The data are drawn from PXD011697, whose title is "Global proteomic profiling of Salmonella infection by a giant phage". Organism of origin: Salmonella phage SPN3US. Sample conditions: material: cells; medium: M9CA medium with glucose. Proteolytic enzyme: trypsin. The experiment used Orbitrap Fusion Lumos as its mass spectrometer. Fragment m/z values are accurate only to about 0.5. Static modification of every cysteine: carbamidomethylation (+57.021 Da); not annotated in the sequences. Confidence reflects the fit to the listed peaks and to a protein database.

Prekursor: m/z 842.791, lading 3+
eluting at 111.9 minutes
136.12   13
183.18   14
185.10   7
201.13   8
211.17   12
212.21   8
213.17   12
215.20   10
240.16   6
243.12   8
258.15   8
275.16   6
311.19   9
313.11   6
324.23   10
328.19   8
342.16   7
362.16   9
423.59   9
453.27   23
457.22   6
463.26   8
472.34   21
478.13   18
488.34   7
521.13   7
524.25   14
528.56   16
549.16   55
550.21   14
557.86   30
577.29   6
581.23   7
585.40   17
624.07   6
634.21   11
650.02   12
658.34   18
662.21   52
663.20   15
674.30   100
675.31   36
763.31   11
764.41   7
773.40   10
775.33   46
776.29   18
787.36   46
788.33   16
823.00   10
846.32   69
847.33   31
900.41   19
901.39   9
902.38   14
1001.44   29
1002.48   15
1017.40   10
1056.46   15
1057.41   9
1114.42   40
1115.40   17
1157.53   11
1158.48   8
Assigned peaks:
- y(4), 362.16
- y(5) +T, 463.26
- y(6) +N, 577.29
- y(7) +P, 674.30
- y(8) +L, 787.36
- y(9) +L, 900.41
- y(10) +T, 1001.44
- y(12) +GV, 1157.53
- b(4), 478.13
- b(5) +A, 549.16
- b(6) +I, 662.21
- b(7) +L, 775.33
- b(8) +A, 846.32
- b(8)++, 423.59
- b(9)++ +P, 472.34
- b(10) +L, 1056.46
- b(11)++ +I, 585.40
- b(12)++ +E, 650.02
- b(15)++ +AGV, 763.31
- y(2)-NH3, 201.13
- y(3)-NH3, 258.15
- a(5), 521.13
- a(6), 634.21
- b(5) iso1, 550.21
- b(6) iso1, 663.20
- y(7) iso1, 675.31
- b(7) iso1, 776.29
- y(8) iso1, 788.33
- b(8) iso1, 847.33
- y(9) iso1, 901.39
- y(10) iso1, 1002.48
- b(10) iso1, 1057.41
- y(12) iso1, 1158.48
Peptide: [-17.0265]-QHNDAILAPLIEAGVTLLPNTSGAK
Chance of being right: 0.99
Modified residues: cyclisation to pyroglutamate on the N-terminus
Molecular formula: C112H184N30O36
Theoretical neutral mass: 2525.3490 Da
Explained intensity: 67%
Cleavages seen: 17 of 24